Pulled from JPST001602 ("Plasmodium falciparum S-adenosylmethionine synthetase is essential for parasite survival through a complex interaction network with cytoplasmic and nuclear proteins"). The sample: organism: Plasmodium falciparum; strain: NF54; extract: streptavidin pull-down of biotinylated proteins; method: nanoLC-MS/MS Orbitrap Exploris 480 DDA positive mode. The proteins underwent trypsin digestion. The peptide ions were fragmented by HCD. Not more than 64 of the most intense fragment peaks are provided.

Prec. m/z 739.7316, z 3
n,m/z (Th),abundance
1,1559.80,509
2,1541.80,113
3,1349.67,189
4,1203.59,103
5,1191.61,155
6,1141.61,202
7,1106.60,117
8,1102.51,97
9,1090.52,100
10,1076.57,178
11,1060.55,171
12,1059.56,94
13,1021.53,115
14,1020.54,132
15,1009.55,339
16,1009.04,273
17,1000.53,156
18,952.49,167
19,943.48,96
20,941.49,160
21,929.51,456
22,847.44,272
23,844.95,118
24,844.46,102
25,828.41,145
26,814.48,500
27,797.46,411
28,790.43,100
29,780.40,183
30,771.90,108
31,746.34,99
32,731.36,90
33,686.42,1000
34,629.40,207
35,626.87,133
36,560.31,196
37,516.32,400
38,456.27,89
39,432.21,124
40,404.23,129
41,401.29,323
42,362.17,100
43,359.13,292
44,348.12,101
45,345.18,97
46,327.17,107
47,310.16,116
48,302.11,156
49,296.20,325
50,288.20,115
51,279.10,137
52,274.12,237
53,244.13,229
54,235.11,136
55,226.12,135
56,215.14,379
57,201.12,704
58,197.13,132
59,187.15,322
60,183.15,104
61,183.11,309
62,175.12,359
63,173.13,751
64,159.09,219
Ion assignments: 175.12 -> y1 | 288.20 -> y2 | 401.29 -> y3 | 516.32 -> y4 | 629.40 -> y5 | 686.42 -> y6 | 814.48 -> y7 | 929.51 -> y8 | 1076.57 -> y9 | 1191.61 -> y10 | 1349.67 -> y12 | 1559.80 -> y14 | 780.40 -> y14++ | 844.46 -> y15++ | 952.49 -> y17++ | 1009.04 -> y18++ | 1059.56 -> y19++ | 201.12 -> b2 | 1141.61 -> b11 | 797.46 -> y7-NH3 | 1541.80 -> y14-H2O | 771.90 -> y14-NH3++ | 943.48 -> y17-H2O++ | 1000.53 -> y18-NH3++ | 183.11 -> b2-H2O | 296.20 -> b3-H2O | 1009.55 -> b10-NH3 | 173.13 -> a2 | 187.15 -> int(TL-CO) | 197.13 -> int(TL-H2O) | 215.14 -> int(TL) | 244.13 -> int(DK) | 327.17 -> int(TDK-H2O) | 345.18 -> int(TDK) | 844.95 -> y15++ 13C
First choice: VTLTDKPLGTDFDQGIDIIR, high, 99%
Mods: none
Molecular formula: C98H161N25O33
Theoretical neutral mass: 2216.1689 Da
Precursor error: +1.9 ppm
Explained intensity: 71%
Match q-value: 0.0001
Residues whose order the peaks leave open: T4-D5, P7-L8, G9-T10